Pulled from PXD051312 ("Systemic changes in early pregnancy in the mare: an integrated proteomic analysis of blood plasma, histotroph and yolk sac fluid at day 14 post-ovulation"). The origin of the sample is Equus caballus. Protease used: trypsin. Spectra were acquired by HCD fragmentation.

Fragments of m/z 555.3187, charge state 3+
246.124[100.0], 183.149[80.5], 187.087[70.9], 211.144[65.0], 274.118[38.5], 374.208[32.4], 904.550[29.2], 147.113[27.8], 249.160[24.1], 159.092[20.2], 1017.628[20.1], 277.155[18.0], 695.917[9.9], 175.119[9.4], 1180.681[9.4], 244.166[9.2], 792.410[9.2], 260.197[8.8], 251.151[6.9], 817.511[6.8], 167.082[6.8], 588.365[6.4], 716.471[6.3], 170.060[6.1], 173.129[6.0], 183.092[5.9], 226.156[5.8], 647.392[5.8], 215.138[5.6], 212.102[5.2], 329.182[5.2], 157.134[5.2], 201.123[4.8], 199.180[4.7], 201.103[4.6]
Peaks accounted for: 147.113 y1 +K, 260.197 y2 +L, 588.365 y5 +NTI, 716.471 y6 +K, 817.511 y7 +T, 904.550 y8 +S, 1017.628 y9 +L, 1180.681 y10 +Y, 647.392 y11 2+ +L, 695.917 y12 2+ +P, 274.118 b2 +SW, 246.124 a2, 173.129 int. LS-CO, 183.149 int. PL-CO, 201.123 int. LS, 211.144 int. PL, 215.138 int. TI, 249.160 int. LY-CO, 277.155 int. LY, 329.182 int. NTI, 374.208 int. PLY, 159.092 imm. W
Sequence: SWPLYLSTKNTILK, 0.99
Modified residues: none | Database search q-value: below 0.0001 | Order taken from the database: S1-W2, N10-I12